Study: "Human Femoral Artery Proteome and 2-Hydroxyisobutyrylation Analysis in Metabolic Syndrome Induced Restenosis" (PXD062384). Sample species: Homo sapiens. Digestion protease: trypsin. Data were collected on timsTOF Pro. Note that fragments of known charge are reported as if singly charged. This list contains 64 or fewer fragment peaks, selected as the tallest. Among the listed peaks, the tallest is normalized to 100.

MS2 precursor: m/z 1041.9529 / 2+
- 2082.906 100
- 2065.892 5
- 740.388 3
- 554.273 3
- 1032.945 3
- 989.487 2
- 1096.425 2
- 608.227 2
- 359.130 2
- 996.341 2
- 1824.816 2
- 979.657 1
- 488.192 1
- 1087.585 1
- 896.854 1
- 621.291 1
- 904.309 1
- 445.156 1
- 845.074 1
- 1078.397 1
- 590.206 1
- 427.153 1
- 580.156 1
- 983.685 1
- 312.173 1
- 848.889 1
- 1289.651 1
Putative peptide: EEEGYGESDVTFSVNQHR
Est. probability: 90%
PTMs: none
Theoretical neutral mass: 2081.8926 Da
Precursor error: -0.7 ppm
Share of listed intensity explained: 84%
Taxon: Homo sapiens
Precursor neutral mass: 2081.891 Da
Identified fragments:
  312.173 y2
  554.273 y4
  740.388 y6
  1087.585 y9
  1824.816 y16
  445.156 b4
  608.227 b5
  996.341 b9
  427.153 b4-H2O
  590.206 b5-H2O
  1032.945 precursor-H2O++
  2082.906 precursor